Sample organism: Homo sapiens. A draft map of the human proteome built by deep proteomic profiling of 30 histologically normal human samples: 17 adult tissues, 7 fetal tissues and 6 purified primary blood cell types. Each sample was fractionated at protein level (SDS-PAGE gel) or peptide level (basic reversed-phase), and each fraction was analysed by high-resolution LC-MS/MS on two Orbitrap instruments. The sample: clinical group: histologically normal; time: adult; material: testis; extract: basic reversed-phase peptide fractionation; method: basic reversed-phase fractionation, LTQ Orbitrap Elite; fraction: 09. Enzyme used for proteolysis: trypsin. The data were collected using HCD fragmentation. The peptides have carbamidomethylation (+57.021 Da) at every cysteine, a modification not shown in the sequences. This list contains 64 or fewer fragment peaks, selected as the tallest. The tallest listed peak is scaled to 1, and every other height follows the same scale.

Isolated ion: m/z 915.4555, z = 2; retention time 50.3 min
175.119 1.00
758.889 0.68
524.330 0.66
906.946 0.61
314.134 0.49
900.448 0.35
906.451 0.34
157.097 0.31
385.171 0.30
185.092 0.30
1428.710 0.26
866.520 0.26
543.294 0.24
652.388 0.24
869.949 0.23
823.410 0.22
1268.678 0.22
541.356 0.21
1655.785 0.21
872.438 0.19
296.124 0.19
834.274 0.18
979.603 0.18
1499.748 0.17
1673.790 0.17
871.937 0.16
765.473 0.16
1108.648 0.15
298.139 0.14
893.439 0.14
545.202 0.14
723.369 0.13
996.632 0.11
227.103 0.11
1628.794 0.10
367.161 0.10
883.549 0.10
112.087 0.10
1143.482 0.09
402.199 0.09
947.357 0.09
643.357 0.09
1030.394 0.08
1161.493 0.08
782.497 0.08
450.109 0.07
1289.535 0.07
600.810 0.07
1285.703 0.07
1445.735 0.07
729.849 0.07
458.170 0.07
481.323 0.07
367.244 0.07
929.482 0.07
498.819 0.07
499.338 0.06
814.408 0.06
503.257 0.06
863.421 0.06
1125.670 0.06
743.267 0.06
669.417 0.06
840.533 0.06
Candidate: SPEACCELTLQPLRR
Certainty: 0.99
PTMs: only the fixed ones
Calculated monoisotopic mass: 1828.8924 Da
Mass error: +2.2 ppm
Intensity explained: 84%
Bond coverage: 12 of 14
Protein match: Uroporphyrinogen decarboxylase (UROD, P06132)
Position in protein: 61-75
Neutral mass: 1828.896 Da
Residues whose order the peaks leave open: P12-R14
Peak identities:
  175.12 y1
  541.36 y4
  669.42 y5
  782.50 y6
  883.55 y7
  996.63 y8
  498.82 y8++
  1125.67 y9
  1285.70 y10
  643.36 y10++
  1445.74 y11
  723.37 y11++
  758.89 y12++
  823.41 y13++
  871.94 y14++
  185.09 b2
  314.13 b3
  385.17 b4
  545.20 b5
  834.27 b7
  947.36 b8
  1161.49 b10
  1655.79 b14
  524.33 y4-NH3
  652.39 y5-NH3
  765.47 y6-NH3
  866.52 y7-NH3
  979.60 y8-NH3
  1108.65 y9-NH3
  1268.68 y10-NH3
  1428.71 y11-NH3
  1499.75 y12-NH3
  1628.79 y13-NH3
  814.41 y13-H2O++
  863.42 y14-NH3++
  296.12 b3-H2O
  367.16 b4-H2O
  1030.39 b9-H2O
  1143.48 b10-H2O
  157.10 a2
  906.45 p-H2O++
  906.95 p-NH3++
  227.10 internal-PE
  298.14 internal-PEA
  367.24 internal-PLR
  450.11 internal-CCE
  458.17 internal-PEAC
  112.09 Imm-R-NH3
  872.44 y14++ M+1